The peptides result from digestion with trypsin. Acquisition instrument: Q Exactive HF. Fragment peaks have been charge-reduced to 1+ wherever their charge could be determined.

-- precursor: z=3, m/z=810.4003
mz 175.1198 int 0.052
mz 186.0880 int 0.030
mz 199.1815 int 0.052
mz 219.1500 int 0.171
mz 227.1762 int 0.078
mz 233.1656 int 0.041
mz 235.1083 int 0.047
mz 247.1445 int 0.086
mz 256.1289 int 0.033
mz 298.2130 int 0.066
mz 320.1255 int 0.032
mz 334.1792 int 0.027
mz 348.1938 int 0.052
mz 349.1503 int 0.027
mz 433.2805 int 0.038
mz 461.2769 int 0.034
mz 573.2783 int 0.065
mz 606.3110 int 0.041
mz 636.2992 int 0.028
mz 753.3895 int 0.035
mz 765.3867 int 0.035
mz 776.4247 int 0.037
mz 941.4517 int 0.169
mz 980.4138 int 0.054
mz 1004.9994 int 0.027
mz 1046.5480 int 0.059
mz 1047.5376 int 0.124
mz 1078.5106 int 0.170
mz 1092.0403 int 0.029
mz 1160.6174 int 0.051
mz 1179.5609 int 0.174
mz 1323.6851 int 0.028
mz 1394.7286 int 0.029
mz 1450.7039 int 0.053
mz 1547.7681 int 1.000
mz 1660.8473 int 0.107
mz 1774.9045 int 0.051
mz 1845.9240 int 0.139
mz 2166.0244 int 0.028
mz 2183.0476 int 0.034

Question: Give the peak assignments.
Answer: 175.12 y1+ +R, 753.39 y7+, 941.45 y9+ +GM, 1078.51 y10+ +H, 1179.56 y11+ +T, 1450.70 y14+ +GTI, 1547.77 y15+ +P, 1660.85 y16+ +L, 1774.90 y17+ +N, 1845.92 y18+ +A, 1005.00 y19++ +Y, 2183.05 y21+ +SS, 1092.04 y21++, 247.14 b2+ +VF, 334.18 b3+ +S, 765.39 y15-H2O++, 2166.02 y21-NH3+, 219.15 a2+, 186.09 internal AN, 235.11 internal FS, 256.13 internal PGT, 349.15 internal YAN

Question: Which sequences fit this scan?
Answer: VFSSYANLPGTITHGMYSSAAVR, 99%

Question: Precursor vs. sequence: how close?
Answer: The m/z should be 810.4021 in theory, so the error is -2.2 ppm.

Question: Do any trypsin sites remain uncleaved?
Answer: None were missed.

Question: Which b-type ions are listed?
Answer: b2 and b3.